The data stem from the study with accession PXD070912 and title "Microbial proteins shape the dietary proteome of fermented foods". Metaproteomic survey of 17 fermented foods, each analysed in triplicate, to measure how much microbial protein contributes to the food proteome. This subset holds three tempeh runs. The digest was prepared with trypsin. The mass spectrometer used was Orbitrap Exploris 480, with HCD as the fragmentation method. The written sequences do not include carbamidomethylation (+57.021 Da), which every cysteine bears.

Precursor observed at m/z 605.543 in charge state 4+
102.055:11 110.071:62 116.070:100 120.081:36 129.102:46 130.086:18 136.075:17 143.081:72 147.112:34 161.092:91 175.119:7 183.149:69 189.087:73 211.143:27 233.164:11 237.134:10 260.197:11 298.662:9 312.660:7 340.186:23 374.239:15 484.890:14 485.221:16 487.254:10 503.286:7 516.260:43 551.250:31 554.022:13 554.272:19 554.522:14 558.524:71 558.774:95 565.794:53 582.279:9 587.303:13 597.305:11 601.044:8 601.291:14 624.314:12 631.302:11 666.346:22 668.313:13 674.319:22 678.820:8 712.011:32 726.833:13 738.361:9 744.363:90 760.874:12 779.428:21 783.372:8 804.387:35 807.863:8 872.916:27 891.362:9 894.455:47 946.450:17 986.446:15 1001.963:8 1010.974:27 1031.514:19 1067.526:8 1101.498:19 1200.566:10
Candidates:
1) STPIEFHSFQDVHDLYEGGIK, high
Mods: none; Molecular formula: C110H159N27O35; Explained intensity: 74%; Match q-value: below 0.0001; Order taken from the database: S1-T2, F9-D11
Peak annotations:
102.055 11 Imm-E
110.071 62 Imm-H
116.070 100 none
120.081 36 Imm-F
129.102 46 y1-18
130.086 18 y1-17
136.075 17 Imm-Y
143.081 72 none
147.112 34 y1
161.092 91 a2
175.119 7 none
183.149 69 int. PI-28
189.087 73 b2
211.143 27 int. PI
233.164 11 none
237.134 10 int. VH
260.197 11 y2
298.662 9 none
312.660 7 none
340.186 23 int. PIE
374.239 15 y4
484.890 14 none
485.221 16 none
487.254 10 int. PIEF
503.286 7 y5
516.260 43 y9^2
551.250 31 none
554.022 13 none
554.272 19 none
554.522 14 none
558.524 71 y19^4
558.774 95 y19^4 isotope
565.794 53 y10^2
582.279 9 y15^3
587.303 13 none
597.305 11 none
601.044 8 parent-18^4
601.291 14 parent-17^4
624.314 12 int. PIEFH
631.302 11 y16^3
666.346 22 y6
668.313 13 none
674.319 22 y17^3
678.820 8 y12-17^2
712.011 32 y18^3
726.833 13 none
738.361 9 none
744.363 90 y19^3
760.874 12 y13^2
779.428 21 y7
783.372 8 none
804.387 35 y14^2
807.863 8 none
872.916 27 y15^2
891.362 9 none
894.455 47 y8
946.450 17 y16^2
986.446 15 none
1001.963 8 y17-18^2
1010.974 27 y17^2
1031.514 19 y9
1067.526 8 none
1101.498 19 none
1200.566 10 none